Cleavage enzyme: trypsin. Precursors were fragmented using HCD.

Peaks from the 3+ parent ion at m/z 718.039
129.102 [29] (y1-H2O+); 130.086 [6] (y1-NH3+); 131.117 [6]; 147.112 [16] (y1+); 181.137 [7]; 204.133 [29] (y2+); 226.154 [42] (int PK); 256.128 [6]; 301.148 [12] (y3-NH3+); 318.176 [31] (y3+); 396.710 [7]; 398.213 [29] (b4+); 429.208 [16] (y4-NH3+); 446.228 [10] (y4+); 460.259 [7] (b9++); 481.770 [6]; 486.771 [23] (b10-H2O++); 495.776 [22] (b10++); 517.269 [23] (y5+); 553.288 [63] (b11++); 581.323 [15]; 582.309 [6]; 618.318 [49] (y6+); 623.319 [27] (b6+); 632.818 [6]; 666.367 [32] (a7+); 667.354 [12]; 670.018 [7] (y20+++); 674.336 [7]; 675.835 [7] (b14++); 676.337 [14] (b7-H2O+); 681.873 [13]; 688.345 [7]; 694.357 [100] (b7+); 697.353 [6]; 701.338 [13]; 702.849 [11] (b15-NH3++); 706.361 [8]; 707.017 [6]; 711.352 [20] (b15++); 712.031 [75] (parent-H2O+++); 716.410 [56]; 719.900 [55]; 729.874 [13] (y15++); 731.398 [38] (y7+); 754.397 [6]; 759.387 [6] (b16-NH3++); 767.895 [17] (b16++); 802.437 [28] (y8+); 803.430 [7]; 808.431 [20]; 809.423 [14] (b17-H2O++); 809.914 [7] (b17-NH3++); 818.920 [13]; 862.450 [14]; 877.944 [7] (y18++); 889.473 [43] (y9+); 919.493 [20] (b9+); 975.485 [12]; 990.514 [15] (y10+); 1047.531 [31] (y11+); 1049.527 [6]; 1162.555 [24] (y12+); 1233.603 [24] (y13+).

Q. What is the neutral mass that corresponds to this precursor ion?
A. 2151.095 Da, calculated as (m/z − 1.00728) × 3.

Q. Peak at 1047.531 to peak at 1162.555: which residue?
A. Gap of 115.024 observed, consistent with residue mass 115.027 for asparagine (N) with deamidation.

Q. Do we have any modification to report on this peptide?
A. Affirmative: deamidation on N11.

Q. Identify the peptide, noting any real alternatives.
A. GSPRPQAPKAN(deam)GTSALTAQNGK
Est. probability: 0.99